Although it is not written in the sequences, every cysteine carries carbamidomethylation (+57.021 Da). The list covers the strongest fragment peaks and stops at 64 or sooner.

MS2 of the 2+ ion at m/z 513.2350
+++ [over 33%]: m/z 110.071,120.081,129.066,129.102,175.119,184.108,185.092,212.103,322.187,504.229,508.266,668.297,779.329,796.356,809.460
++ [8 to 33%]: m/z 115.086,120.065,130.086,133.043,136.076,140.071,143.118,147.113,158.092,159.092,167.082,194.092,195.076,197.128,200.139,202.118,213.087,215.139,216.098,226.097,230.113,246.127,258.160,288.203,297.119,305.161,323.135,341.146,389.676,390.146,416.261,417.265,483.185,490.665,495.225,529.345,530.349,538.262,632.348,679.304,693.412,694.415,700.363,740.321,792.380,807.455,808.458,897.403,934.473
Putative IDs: {"QTQCWFR": "firm, 99%"}
Modified residues: only the fixed ones | Mass error: +0.5 ppm | Bond coverage: 6 of 6 | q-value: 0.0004 | From protein: Ceramide synthase 4 (CERS4, Q5E9R6) | Taxon: Bos taurus | Order taken from the database: none
What each peak is: 175.119 y1, 322.187 y2, 508.266 y3, 668.297 y4, 796.356 y5, 897.403 y6, 230.113 b2, 158.092 y1-NH3, 305.161 y2-NH3, 779.329 y5-NH3, 212.103 b2-H2O, 213.087 b2-NH3, 341.146 b3-NH3, 202.118 a2, 504.229 precursor-H2O(2+), 390.146 int(TQC), 120.081 immonium F, 133.043 immonium C(cam), 159.092 immonium W

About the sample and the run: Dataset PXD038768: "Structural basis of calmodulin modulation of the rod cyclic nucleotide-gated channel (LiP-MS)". The specimen is from Bos taurus. Sample details: material: rod outer segment membranes. The proteins had been digested by trypsin. These are HCD spectra acquired on Orbitrap Exploris 480.